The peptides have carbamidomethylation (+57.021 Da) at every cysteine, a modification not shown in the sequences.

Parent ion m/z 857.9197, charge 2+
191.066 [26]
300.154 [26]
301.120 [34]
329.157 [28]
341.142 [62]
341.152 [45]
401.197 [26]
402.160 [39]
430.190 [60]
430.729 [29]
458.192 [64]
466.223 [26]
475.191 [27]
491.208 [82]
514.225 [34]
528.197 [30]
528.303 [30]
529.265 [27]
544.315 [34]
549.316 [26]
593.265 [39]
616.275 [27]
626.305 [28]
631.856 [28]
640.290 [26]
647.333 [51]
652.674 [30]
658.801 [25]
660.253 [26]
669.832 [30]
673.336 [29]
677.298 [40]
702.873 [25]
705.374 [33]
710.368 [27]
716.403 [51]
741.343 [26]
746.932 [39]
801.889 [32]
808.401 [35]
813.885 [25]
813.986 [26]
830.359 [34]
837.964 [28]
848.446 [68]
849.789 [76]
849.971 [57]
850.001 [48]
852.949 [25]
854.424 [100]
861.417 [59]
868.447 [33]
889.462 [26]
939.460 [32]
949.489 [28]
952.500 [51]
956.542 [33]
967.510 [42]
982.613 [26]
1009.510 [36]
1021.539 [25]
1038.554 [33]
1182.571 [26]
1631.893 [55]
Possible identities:
1. VEATPQDIIAWTEGNA (almost certain, 99%)
Formula: C75H115N19O27; Backbone bonds with an ion: 8 of 15; Species: Escherichia coli; Measured neutral mass: 1713.825 Da; Specificity: one end was not made by the enzyme; Order not shown by the fragments: V1-A3, P5-Q6, T12-A16
Peaks accounted for: b3 (300.154), b4 (401.197), internal TEGN (402.160), y5 (491.208), b6 (626.305), y6-NH3 (660.253), y6 (677.298), b7 (741.343), b8 (854.424), y8 (861.417), b9-H2O (949.489), b9 (967.510), b10-NH3 (1021.539), b10 (1038.554)

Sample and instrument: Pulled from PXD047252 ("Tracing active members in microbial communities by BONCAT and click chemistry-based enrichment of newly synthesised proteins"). Species listed for the study: Saccharomyces cerevisiae and Escherichia coli str. K-12 substr. W3110. Experimental condition: extract: newly synthesised protein eluate (amino acid-blocked streptavidin beads). The protease here was trypsin. Measurements were performed with Bruker Daltonics timsTOF series as the instrument.